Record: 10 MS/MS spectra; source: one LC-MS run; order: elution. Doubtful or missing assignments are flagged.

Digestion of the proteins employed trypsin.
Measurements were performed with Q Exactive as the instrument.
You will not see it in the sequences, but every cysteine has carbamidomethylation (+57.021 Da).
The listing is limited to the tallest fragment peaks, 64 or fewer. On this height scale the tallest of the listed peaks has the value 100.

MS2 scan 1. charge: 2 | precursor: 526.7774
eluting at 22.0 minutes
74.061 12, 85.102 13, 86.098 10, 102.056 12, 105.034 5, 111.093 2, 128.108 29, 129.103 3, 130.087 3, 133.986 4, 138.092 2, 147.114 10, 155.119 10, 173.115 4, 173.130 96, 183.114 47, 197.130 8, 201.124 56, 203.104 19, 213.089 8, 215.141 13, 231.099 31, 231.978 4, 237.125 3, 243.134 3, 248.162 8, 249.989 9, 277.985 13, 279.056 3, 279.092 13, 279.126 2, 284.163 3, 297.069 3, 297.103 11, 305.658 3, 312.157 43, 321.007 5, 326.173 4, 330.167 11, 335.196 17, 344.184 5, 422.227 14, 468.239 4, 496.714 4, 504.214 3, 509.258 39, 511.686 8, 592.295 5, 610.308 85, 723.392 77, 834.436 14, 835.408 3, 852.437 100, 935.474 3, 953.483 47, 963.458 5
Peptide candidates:
  VTEITSSSTK [99%]
Modifications: none | Chemical formula: C43H77N11O19 | Bond coverage: 9 of 9
Matched peaks: 147.11 is y1+; 248.16 is y2+; 335.20 is y3+; 422.23 is y4+; 509.26 is y5+; 610.31 is y6+; 305.66 is y6++; 723.39 is y7+; 852.44 is y8+; 953.48 is y9+; 201.12 is b2+; 330.17 is b3+; 129.10 is y1-H2O+; 130.09 is y1-NH3+; 592.30 is y6-H2O+; 835.41 is y8-NH3+; 935.47 is y9-H2O+; 468.24 is y9-H2O++; 183.11 is b2-H2O+; 312.16 is b3-H2O+; 173.13 is a2+; 197.13 is int(IT-H2O); 203.10 is int(TE-CO); 213.09 is int(TE-H2O); 215.14 is int(IT); 231.10 is int(TE); 243.13 is int(EI); 326.17 is int(TEI-H2O); 344.18 is int(TEI); 74.06 is T immonium; 86.10 is L/I immonium; 102.06 is E immonium

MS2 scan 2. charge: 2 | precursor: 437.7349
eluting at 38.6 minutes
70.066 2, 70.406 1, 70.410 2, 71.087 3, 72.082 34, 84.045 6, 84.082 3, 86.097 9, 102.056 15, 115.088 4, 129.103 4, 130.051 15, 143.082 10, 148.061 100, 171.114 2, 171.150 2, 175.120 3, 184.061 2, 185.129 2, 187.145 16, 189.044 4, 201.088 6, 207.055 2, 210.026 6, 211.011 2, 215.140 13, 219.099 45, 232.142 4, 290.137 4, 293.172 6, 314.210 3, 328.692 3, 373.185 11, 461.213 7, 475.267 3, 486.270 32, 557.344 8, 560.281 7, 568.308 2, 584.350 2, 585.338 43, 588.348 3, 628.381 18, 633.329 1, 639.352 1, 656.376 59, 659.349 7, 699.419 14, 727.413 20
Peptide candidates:
  RTDLVAAE [99%]
Modifications: none | Chemical formula: C36H63N11O14 | Bond coverage: 5 of 7
Matched peaks: 148.06 is y1+; 219.10 is y2+; 290.14 is y3+; 373.19 is b3+; 486.27 is b4+; 585.34 is b5+; 293.17 is b5++; 656.38 is b6+; 328.69 is b6++; 727.41 is b7+; 130.05 is y1-H2O+; 201.09 is y2-H2O+; 568.31 is b5-NH3+; 639.35 is b6-NH3+; 557.34 is a5+; 628.38 is a6+; 699.42 is a7+; 115.09 is int(AA-CO); 143.08 is int(AA); 171.11 is int(VA); 72.08 is V immonium; 84.05 is E-H2O immonium; 86.10 is L/I immonium; 102.06 is E immonium
Looks chimeric with: TLVVGGDGR, charge 2, m/z 437.24; its peaks: 175.12 is y1+; 215.14 is b2+; 232.14 is y2+; 314.21 is b3+; 461.21 is y5+; 560.28 is y6+; 659.35 is y7+

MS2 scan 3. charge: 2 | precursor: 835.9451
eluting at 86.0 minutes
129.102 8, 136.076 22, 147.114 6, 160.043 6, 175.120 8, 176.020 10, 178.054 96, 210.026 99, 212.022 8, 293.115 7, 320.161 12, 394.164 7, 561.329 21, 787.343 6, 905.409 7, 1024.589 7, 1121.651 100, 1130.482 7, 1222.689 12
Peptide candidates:
  GVYETPGGTILLSAHR [90%]
Modifications: none | Chemical formula: C74H119N21O23 | Bond coverage: 5 of 15
Matched peaks: 175.12 is y1+; 1024.59 is y10+; 1121.65 is y11+; 561.33 is y11++; 1222.69 is y12+; 320.16 is b3+; 129.10 is a2+; 293.12 is int(YE); 394.16 is int(YET); 136.08 is Y immonium

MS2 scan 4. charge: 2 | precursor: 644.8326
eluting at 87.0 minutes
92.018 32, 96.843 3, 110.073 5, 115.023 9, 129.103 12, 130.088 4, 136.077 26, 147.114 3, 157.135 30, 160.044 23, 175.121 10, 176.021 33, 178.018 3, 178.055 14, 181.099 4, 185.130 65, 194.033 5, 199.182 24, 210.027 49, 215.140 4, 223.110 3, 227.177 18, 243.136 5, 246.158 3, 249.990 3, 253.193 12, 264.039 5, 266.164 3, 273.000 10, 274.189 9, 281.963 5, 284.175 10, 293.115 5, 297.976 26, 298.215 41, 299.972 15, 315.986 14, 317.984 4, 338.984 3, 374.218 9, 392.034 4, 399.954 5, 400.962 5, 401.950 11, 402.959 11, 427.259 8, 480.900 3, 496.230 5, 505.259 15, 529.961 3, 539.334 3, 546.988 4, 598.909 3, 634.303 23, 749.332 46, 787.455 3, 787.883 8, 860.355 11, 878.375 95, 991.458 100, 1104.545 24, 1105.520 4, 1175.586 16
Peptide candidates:
  LAILEDEMQAR [99%]
Modifications: none | Chemical formula: C54H93N15O19S | Bond coverage: 10 of 10
Matched peaks: 175.12 is y1+; 246.16 is y2+; 374.22 is y3+; 505.26 is y4+; 634.30 is y5+; 749.33 is y6+; 878.38 is y7+; 991.46 is y8+; 496.23 is y8++; 1104.55 is y9+; 1175.59 is y10+; 185.13 is b2+; 298.22 is b3+; 157.14 is a2+; 199.18 is int(IL-CO); 215.14 is int(LE-CO); 227.18 is int(IL); 243.14 is int(LE); 427.26 is int(AILE)

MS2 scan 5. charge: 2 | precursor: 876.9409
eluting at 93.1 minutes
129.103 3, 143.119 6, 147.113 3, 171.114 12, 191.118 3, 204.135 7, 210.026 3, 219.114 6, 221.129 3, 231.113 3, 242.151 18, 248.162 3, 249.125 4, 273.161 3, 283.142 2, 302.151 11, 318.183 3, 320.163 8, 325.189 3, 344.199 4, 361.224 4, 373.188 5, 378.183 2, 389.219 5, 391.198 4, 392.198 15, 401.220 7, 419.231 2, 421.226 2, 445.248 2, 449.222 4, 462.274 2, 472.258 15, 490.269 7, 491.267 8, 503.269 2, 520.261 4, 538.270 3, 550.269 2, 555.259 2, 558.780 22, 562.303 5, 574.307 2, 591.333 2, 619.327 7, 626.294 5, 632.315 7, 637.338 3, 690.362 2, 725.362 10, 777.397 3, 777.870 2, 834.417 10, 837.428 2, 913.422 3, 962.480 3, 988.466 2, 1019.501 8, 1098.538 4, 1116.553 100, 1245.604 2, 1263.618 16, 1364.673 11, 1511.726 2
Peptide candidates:
  AVAFTFPGQGSQAVGMGK [99%]
Modifications: none | Chemical formula: C78H121N21O23S | Bond coverage: 15 of 17
Matched peaks: 147.11 is y1+; 204.14 is y2+; 392.20 is y4+; 491.27 is y5+; 562.30 is y6+; 690.36 is y7+; 777.40 is y8+; 834.42 is y9+; 962.48 is y10+; 1019.50 is y11+; 1116.55 is y12+; 558.78 is y12++; 1263.62 is y13+; 632.32 is y13++; 1364.67 is y14+; 1511.73 is y15+; 171.11 is b2+; 242.15 is b3+; 389.22 is b4+; 490.27 is b5+; 637.34 is b6+; 129.10 is y1-H2O+; 1098.54 is y12-H2O+; 550.27 is y12-NH3++; 472.26 is b5-H2O+; 619.33 is b6-H2O+; 1245.60 is b13-NH3+; 143.12 is a2+; 361.22 is a4+; 462.27 is a5+; 191.12 is int(AF-CO); 219.11 is int(AF); 221.13 is int(FT-CO); 231.11 is int(FT-H2O); 249.13 is int(FT); 283.14 is int(PGQ); 302.15 is int(FPG); 318.18 is int(VAF); 320.16 is int(AFT); 419.23 is int(VAFT); 555.26 is int(PGQGSQ)

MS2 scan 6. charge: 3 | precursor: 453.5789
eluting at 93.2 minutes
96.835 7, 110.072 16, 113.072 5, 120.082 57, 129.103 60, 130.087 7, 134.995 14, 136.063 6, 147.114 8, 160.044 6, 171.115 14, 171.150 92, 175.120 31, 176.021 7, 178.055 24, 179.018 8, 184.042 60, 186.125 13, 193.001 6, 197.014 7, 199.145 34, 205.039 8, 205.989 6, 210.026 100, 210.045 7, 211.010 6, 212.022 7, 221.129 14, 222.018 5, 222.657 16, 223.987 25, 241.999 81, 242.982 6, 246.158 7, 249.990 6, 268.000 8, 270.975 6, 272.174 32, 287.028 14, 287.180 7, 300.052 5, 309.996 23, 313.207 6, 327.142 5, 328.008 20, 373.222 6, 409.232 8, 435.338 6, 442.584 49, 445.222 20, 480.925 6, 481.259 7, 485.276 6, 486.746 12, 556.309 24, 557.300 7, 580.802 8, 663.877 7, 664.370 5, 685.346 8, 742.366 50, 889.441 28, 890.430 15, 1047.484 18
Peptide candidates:
  VVLGTFGEFHPR [99%]
Modifications: none | Chemical formula: C64H95N17O16 | Bond coverage: 8 of 11
Matched peaks: 175.12 is y1+; 272.17 is y2+; 409.23 is y3+; 556.31 is y4+; 685.35 is y5+; 742.37 is y6+; 889.44 is y7+; 445.22 is y7++; 580.80 is y10++; 199.15 is b2+; 486.75 is y8-H2O++; 171.15 is a2+; 110.07 is H immonium; 120.08 is F immonium

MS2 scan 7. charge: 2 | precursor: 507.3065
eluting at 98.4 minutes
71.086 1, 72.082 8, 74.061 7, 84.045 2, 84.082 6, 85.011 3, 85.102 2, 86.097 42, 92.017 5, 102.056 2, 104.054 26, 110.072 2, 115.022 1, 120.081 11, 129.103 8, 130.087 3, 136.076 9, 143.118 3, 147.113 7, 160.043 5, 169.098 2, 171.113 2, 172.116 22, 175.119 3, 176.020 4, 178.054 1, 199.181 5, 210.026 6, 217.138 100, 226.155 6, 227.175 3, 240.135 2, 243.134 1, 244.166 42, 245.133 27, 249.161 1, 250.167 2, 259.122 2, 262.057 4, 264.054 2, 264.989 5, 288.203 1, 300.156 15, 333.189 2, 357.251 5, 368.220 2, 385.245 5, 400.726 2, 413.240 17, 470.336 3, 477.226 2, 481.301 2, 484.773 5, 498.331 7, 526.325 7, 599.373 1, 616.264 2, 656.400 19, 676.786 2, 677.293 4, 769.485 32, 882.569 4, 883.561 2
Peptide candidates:
  MIIGELLPK [50%]
  MLIGELLPK [50%]
The sequence fits with Ile and with Leu.
Matched peaks, taking the likeliest candidate: 147.11 is y1+; 244.17 is y2+; 357.25 is y3+; 470.34 is y4+; 599.37 is y5+; 656.40 is y6+; 769.49 is y7+; 385.25 is y7++; 882.57 is y8+; 245.13 is b2+; 129.10 is y1-H2O+; 130.09 is y1-NH3+; 226.16 is y2-H2O+; 217.14 is a2+; 143.12 is int(IG-CO); 171.11 is int(IG); 199.18 is int(II-CO); 227.18 is int(II); 243.13 is int(EL); 300.16 is int(IGE); 413.24 is int(IIGE); 84.05 is E-H2O immonium; 84.08 is K-NH3 immonium; 86.10 is L/I immonium; 102.06 is E immonium; 104.05 is M immonium

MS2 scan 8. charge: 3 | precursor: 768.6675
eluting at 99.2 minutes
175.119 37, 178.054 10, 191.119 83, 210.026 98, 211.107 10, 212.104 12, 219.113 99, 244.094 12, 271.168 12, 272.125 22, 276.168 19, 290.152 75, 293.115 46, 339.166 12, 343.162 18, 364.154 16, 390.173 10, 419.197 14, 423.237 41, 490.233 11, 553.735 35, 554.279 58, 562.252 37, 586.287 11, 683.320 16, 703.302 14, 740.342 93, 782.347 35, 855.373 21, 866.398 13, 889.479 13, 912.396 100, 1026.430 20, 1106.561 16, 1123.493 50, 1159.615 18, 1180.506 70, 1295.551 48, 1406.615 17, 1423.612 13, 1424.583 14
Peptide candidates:
  AFAAEYEVQDGPNGDGEMFTR [99%]
Modifications: none | Chemical formula: C99H142N26O36S | Bond coverage: 17 of 20
Matched peaks: 175.12 is y1+; 276.17 is y2+; 423.24 is y3+; 554.28 is y4+; 683.32 is y5+; 740.34 is y6+; 855.37 is y7+; 912.40 is y8+; 1026.43 is y9+; 1123.49 is y10+; 562.25 is y10++; 1180.51 is y11+; 1295.55 is y12+; 1423.61 is y13+; 219.11 is b2+; 290.15 is b3+; 490.23 is b5+; 782.35 is b7+; 553.74 is y10-NH3++; 703.30 is y13-H2O++; 191.12 is a2+; 212.10 is int(PN); 244.09 is int(QD); 272.13 is int(AAE); 293.12 is int(EY); 343.16 is int(VQD); 364.15 is int(AEY); 419.20 is int(FAAE)

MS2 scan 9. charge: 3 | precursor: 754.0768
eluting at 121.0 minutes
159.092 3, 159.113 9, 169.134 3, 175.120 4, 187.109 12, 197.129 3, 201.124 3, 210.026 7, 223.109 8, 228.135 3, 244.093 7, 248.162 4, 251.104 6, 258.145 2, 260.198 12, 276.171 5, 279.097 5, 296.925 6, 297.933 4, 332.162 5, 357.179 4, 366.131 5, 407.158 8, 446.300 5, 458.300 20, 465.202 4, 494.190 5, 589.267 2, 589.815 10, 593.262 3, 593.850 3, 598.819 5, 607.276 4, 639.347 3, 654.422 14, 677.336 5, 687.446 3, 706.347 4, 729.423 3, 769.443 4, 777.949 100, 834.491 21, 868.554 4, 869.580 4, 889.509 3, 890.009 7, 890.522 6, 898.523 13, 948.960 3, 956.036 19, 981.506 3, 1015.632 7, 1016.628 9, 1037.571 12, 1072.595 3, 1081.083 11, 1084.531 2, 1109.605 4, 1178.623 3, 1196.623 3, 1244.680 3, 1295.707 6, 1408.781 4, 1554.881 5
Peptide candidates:
  VSYDQLPTAVDRVEGAISVLK [70%]
  VSYDQLPTAVDRVEGALSVLK [30%]
The sequence fits with Ile and with Leu.
Matched peaks, taking the likeliest candidate: 260.20 is y2+; 446.30 is y4+; 687.45 is y7+; 593.85 is y11++; 729.42 is y14++; 1554.88 is y15+; 777.95 is y15++; 834.49 is y16++; 898.52 is y17++; 956.04 is y18++; 1037.57 is y19++; 1081.08 is y20++; 187.11 is b2+; 465.20 is b4+; 593.26 is b5+; 706.35 is b6+; 769.44 is y15-NH3++; 889.51 is y17-H2O++; 890.01 is y17-NH3++; 332.16 is b3-H2O+; 159.11 is a2+; 201.12 is int(IS); 223.11 is int(SY-CO); 244.09 is int(DQ); 251.10 is int(SY); 279.10 is int(YD); 357.18 is int(DQL); 366.13 is int(SYD); 407.16 is int(YDQ); 494.19 is int(SYDQ)

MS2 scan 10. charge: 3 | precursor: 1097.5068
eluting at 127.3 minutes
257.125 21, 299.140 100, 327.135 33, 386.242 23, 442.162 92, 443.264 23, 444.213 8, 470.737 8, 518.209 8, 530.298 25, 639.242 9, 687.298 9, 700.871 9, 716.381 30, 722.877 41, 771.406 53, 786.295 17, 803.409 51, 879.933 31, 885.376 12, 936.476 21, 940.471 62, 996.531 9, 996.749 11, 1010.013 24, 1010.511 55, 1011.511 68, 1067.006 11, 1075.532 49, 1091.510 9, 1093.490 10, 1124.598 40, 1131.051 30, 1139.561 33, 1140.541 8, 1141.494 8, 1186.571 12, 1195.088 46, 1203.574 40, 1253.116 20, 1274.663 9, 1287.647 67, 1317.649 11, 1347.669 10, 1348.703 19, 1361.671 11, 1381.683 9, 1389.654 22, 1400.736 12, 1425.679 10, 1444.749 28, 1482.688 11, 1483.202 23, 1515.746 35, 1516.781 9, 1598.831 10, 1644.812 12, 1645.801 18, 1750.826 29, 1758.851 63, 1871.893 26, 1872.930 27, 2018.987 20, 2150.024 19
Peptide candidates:
  YYDAGSEVQQMFINEDIYLAHSWSGPAAK [99%]
Modifications: none | Chemical formula: C149H212N36O47S | Bond coverage: 23 of 28
Matched peaks: 386.24 is y4+; 443.26 is y5+; 530.30 is y6+; 716.38 is y7+; 803.41 is y8+; 940.47 is y9+; 470.74 is y9++; 1011.51 is y10+; 1124.60 is y11+; 1287.65 is y12+; 1400.74 is y13+; 700.87 is y13++; 1515.75 is y14+; 1644.81 is y15+; 1758.85 is y16+; 879.93 is y16++; 936.48 is y17++; 2018.99 is y18+; 1010.01 is y18++; 2150.02 is y19+; 1075.53 is y19++; 1139.56 is y20++; 1203.57 is y21++; 1253.12 is y22++; 1317.65 is y23++; 1389.65 is y25++; 1482.69 is y27++; 327.14 is b2+; 442.16 is b3+; 786.30 is b7+; 885.38 is b8+; 1141.49 is b10+; 1067.01 is y19-NH3++; 1131.05 is y20-NH3++; 1195.09 is y21-NH3++; 639.24 is b6-H2O+; 299.14 is a2+; 1091.51 is parent-H2O+++; 257.13 is int(QQ); 444.21 is int(SEVQ); 1010.51 is y18++ M+1; 1645.80 is y15+ M+1